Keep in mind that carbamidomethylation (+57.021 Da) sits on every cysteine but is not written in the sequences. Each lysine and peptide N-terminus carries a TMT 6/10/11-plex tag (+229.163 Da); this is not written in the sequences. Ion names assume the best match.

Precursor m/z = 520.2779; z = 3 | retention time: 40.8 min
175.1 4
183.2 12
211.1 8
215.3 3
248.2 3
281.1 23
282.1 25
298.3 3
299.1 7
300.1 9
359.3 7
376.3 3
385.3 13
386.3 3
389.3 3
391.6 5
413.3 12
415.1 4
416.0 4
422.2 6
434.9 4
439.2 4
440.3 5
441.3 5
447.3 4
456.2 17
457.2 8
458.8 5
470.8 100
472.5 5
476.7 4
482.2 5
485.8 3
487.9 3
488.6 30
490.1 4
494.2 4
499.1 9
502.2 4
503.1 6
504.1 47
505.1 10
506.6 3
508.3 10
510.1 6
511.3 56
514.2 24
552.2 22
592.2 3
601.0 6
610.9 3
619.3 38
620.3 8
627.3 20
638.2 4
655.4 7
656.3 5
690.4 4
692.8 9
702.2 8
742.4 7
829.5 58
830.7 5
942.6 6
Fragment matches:
* 175.1 = y1
* 456.2 = y4
* 619.3 = y5
* 413.3 = b6^2
* 470.8 = b7^2
* 601.0 = b9^2
* 692.8 = b11^2
* 552.2 = b8^2 or y10^2
* 620.3 = y5 13C
Putative peptide: RAPPSSDYPPSR [99%]
Molecular formula: C65[13C]4H108N19[15N]O21
Calculated mass: 1557.8102 Da
Precursor error: +1.0 ppm
Explained intensity: 28%
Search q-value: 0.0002
Protein: RRM domain-containing protein (PAPYR_5114, A0ABQ8UIK3)
Measured neutral mass: 1557.812 Da

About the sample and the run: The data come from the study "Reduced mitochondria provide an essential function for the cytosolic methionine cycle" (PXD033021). Organism of origin: Paratrimastix pyriformis. Sample details: material: cells; tmt channels: differential centrifugation subcellular fractions (LOPIT). Protease for the digest: trypsin. Acquired on Orbitrap Fusion with CID. MS2 resolution: low (0.5 m/z tolerance).